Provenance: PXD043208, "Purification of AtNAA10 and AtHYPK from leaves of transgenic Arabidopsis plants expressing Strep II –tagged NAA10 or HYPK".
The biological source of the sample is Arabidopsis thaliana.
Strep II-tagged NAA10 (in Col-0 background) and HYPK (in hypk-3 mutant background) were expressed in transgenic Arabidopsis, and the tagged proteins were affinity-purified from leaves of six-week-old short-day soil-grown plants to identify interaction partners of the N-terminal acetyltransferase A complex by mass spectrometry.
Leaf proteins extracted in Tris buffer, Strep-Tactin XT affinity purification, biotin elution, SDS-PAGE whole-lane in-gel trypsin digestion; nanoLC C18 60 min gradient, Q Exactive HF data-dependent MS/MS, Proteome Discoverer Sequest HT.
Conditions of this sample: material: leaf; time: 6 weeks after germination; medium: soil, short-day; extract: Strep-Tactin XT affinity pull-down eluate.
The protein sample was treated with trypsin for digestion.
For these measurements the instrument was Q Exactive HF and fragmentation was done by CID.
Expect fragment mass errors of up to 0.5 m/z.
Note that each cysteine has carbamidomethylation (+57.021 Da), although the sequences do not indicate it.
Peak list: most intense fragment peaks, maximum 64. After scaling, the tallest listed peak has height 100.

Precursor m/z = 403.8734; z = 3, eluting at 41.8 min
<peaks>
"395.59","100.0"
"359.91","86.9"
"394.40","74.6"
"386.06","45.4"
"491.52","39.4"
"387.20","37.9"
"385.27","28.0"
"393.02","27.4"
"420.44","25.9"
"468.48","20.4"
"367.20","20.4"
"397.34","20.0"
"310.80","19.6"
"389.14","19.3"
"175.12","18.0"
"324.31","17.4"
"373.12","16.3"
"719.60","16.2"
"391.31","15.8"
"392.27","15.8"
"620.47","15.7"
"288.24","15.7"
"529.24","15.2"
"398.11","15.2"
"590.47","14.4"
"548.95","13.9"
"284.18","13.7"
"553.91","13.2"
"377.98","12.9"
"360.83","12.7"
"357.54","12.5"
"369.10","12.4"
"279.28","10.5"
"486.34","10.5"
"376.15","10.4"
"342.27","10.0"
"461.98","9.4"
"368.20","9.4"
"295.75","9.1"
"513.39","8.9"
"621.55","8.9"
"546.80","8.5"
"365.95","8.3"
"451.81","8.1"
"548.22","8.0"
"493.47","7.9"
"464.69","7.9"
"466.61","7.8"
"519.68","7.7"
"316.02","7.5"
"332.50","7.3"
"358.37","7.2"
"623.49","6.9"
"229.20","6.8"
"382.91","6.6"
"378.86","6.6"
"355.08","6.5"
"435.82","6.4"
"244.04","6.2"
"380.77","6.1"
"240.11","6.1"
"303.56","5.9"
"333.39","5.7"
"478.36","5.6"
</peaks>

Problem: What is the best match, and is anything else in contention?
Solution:
* RGQYDVALCK [high, 85%]

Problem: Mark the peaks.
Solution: [(420.44, "y3+"), (491.52, "y4+"), (590.47, "y5+"), (342.27, "b3+"), (620.47, "b5+"), (310.80, "b5++"), (719.60, "b6+"), (395.59, "b7++"), (324.31, "b3-H2O+")]